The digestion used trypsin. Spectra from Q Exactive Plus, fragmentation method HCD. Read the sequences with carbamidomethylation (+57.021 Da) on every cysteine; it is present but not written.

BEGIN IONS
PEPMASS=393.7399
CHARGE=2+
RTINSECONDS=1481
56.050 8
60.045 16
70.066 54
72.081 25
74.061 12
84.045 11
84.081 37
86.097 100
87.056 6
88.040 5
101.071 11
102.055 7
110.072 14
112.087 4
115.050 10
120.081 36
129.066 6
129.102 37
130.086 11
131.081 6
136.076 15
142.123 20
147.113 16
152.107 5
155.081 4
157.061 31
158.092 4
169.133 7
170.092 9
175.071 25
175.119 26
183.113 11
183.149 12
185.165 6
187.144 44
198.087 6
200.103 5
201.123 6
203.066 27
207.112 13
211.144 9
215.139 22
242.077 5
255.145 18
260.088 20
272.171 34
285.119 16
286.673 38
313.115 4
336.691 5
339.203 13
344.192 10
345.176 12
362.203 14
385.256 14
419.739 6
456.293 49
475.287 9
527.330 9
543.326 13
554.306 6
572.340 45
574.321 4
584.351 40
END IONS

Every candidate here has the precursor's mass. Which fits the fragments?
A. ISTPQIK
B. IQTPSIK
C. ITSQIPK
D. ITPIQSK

Best fit: D
Matched ions (b and y): 2 for A, 1 for B, 4 for C and 6 for D.

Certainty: 95%
Ions assigned:
imm L/I 86.097
imm P 70.066
y5 572.340
a2 187.144
y5++ 286.673
y1-H2O 129.102
imm K-NH3 84.081
b2 215.139
imm S 60.045
y1 147.113
y3 362.203
internal-PIQ 339.203
imm T 74.061
y3-NH3 345.176
imm Q 101.071
y1-NH3 130.086
imm Q-NH3 84.045
y3-H2O 344.192
y4 475.287
Looks chimeric with: SDGAAIPR (2+), giving y1 175.119, b2 203.066, b3 260.088, y2 272.171, y3 385.256, y4 456.293, y5 527.330, y6 584.351